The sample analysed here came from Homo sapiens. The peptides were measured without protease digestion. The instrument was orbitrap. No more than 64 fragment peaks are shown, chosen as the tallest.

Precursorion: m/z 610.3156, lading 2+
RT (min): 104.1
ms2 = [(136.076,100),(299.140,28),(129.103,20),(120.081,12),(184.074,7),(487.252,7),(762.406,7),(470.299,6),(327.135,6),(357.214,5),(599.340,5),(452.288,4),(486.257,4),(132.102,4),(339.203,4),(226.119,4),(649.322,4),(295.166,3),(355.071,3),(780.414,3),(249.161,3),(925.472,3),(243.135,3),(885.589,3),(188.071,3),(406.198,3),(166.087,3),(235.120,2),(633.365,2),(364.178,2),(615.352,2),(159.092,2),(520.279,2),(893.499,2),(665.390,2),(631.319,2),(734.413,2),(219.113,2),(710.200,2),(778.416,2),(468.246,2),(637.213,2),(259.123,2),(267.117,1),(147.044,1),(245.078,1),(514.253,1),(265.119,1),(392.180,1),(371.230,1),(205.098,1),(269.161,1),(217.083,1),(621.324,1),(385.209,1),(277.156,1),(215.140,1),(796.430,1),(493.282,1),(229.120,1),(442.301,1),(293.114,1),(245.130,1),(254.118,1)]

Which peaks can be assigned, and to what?
y1 +L 132.102; y2 +Y 295.166; y5 +KLE 665.390; y6 +D 780.414; y7 +I 893.499; b2 +YY 327.135; b6 796.430; b7 +E 925.472; y2-H2O 277.156; y3-H2O 406.198; y6-H2O 762.406; y8-NH3++ 520.279; b6-H2O 778.416; a2 299.140; int LE-CO 215.140; int ID 229.120; int LE 243.135; int EY-CO 265.119; int EY 293.114; int IDK 357.214; int KLE 371.230; int YID 392.180; int IDKL 470.299; int DKLE 486.257; immonium Y 136.076

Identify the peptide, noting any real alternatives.
YYIDKLEYL [0.99]